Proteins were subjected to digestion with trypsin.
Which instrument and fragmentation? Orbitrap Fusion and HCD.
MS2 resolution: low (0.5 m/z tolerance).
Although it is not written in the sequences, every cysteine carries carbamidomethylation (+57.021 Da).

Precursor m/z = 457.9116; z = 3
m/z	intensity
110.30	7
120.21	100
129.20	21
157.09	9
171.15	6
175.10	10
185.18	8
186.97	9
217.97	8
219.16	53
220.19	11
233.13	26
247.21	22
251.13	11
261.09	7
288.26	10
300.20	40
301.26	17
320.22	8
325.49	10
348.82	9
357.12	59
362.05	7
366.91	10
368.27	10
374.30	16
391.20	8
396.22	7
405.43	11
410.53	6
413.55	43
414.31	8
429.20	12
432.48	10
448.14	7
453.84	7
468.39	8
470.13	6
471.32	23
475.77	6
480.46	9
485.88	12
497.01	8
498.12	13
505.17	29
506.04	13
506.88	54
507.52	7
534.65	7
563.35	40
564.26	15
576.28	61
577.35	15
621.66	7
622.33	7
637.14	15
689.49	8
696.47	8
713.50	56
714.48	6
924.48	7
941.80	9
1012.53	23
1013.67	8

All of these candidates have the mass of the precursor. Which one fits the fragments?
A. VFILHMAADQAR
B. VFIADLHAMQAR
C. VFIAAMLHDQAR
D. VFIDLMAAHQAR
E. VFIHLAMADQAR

VFIADLHAMQAR, candidate B. How many b and y ions does each candidate match? 7 for A, 15 for B, 9 for C, 7 for D and 8 for E.

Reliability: firm
Ions assigned: y1 175.10, y3 374.30, y4 505.17, y5 576.28, y6 713.50, y6++ 357.12, y7++ 413.55, y8++ 471.32, y9 1012.53, y9++ 506.88, y10++ 563.35, y11++ 637.14, b2 247.21, y1-H2O 157.09, y8-NH3 924.48, a2 219.16, imm. F 120.21, y4 iso1 506.04, y5 iso1 577.35, y6 iso1 714.48, y9 iso1 1013.67